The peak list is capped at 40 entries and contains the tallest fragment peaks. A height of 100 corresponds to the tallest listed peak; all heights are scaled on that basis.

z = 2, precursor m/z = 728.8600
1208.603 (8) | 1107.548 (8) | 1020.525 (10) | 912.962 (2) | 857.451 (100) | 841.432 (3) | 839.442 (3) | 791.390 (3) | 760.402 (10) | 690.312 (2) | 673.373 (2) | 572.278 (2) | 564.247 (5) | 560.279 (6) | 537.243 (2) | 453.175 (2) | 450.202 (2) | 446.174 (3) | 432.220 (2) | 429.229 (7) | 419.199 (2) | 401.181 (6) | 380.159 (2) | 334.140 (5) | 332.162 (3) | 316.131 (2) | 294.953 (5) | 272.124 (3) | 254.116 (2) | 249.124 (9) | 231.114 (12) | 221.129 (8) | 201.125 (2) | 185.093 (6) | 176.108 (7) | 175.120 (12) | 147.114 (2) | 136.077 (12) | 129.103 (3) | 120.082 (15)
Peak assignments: 120.082: F immonium | 136.077: Y immonium | 175.120: y1 | 185.093: internal-PS | 201.125: internal-SL | 221.129: a2 | 231.114: b2-18 | 249.124: b2 | 332.162: b3-18 | 419.199: b4-18 | 429.229: y7(2+) | 432.220: y3 | 560.279: y4 | 673.373: y5 | 760.402: y6 | 839.442: y7-18 | 857.451: y7 | 1020.525: y8 | 1107.548: y9 | 1208.603: y10
Rank 1: FTTSYPSLQQER
P(correct): 0.99
Formula: C64H97N17O22
Cleavages seen: 9 of 11
Source protein: Small RNA 2'-O-methyltransferase (HENMT1, Q5T8I9)

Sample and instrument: Taxonomy: Homo sapiens. Fragmentation was carried out by HCD.